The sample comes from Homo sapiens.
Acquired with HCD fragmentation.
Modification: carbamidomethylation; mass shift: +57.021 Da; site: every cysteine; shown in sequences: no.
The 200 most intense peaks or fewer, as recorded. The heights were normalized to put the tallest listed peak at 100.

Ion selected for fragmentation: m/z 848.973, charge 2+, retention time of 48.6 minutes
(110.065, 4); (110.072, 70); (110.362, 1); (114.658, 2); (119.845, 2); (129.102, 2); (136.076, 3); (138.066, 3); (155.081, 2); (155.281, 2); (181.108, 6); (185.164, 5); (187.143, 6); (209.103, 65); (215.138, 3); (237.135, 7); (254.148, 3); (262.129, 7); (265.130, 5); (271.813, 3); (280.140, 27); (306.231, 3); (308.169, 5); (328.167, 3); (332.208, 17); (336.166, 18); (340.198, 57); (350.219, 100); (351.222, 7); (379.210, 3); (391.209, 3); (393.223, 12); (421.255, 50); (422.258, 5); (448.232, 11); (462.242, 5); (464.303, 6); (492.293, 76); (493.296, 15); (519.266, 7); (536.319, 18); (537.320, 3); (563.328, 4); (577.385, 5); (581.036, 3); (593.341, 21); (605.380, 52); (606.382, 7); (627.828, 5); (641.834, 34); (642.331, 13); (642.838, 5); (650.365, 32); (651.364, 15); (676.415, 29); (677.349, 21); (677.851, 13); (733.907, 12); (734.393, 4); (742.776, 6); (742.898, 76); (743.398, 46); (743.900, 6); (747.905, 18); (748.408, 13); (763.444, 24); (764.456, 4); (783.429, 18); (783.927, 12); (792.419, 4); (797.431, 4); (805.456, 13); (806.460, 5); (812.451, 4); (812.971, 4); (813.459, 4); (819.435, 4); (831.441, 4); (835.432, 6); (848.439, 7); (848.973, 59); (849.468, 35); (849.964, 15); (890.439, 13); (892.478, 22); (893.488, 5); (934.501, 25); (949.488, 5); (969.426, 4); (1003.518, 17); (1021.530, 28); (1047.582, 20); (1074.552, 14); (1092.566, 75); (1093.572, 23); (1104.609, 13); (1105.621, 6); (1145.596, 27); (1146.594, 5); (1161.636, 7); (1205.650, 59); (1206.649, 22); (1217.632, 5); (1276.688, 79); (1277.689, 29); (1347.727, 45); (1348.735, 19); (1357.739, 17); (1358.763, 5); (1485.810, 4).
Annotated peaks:
m/z 110.072: Imm-H
m/z 155.081: internal-GP
m/z 181.108: internal-HA-CO
m/z 185.164: a2
m/z 209.103: internal-HA
m/z 237.135: internal-VH
m/z 254.148: internal-GPV
m/z 280.140: internal-HAA
m/z 308.169: internal-VHA
m/z 332.208: b3-H2O
m/z 340.198: y3
m/z 350.219: b3
m/z 351.222: b3+i
m/z 379.210: internal-VHAA
m/z 391.209: internal-GPVH
m/z 393.223: internal-HAAL
m/z 421.255: b4
m/z 422.258: b4+i
m/z 492.293: b5
m/z 493.296: b5+i
m/z 536.319: y5
m/z 537.320: y5+i
m/z 577.385: a6
m/z 593.341: y6
m/z 605.380: b6
m/z 606.382: b6+i
m/z 650.365: y7
m/z 651.364: y7+i
m/z 676.415: b7
m/z 742.898: y15²⁺
m/z 743.398: y15²⁺+i
m/z 743.900: y15²⁺+2i
m/z 747.905: b15²⁺
m/z 748.408: b15²⁺+i
m/z 763.444: y8
m/z 783.429: b16²⁺
m/z 783.927: b16²⁺+i
m/z 805.456: b8
m/z 806.460: b8+i
m/z 848.973: precursor²⁺
m/z 849.468: precursor²⁺+i
m/z 849.964: precursor²⁺+2i
m/z 892.478: y9
m/z 893.488: y9+i
m/z 934.501: b9
m/z 1003.518: y10-H2O
m/z 1021.530: y10
m/z 1047.582: b10
m/z 1074.552: y11-H2O
m/z 1092.566: y11
m/z 1093.572: y11+i
m/z 1104.609: b11
m/z 1105.621: b11+i
m/z 1161.636: b12
m/z 1205.650: y12
m/z 1206.649: y12+i
m/z 1276.688: y13
m/z 1277.689: y13+i
m/z 1347.727: y14
m/z 1348.735: y14+i
m/z 1357.739: b14
First choice: LVHAALAEELGGPVHAL
Chance of being right: 99%
Modifications: none; Matched intensity: 83%; Neutral mass: 1695.931 Da